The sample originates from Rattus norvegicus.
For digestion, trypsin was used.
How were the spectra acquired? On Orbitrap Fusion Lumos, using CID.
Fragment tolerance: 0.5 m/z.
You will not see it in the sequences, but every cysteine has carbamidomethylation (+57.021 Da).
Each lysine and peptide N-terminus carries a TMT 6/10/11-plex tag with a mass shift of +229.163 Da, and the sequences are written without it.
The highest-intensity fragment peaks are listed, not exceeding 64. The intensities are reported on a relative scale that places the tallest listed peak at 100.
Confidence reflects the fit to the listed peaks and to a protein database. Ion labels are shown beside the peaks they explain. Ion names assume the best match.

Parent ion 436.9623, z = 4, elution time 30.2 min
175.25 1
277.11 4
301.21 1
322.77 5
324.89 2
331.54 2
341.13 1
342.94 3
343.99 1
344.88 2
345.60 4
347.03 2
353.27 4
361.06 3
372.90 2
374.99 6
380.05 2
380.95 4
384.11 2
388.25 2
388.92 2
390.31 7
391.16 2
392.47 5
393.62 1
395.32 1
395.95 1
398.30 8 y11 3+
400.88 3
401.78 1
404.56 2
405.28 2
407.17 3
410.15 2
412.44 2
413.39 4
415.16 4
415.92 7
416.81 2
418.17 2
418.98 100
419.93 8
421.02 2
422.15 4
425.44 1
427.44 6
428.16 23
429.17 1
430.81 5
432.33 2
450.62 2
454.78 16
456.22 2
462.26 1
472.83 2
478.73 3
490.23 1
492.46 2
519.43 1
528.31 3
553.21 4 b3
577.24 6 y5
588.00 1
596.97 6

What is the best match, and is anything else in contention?
  AHDHVGHGQSEGER (confident, 99%)

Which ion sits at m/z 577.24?
The annotation at m/z 577.24 is y5, which stands for the last 5 residues (SEGER), charge 1+.

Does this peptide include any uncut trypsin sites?
Missed sites: 0.

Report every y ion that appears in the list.
y5 and y11.

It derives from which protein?
Monoglyceride lipase (Mgll, Q8R431), residues 74 to 87.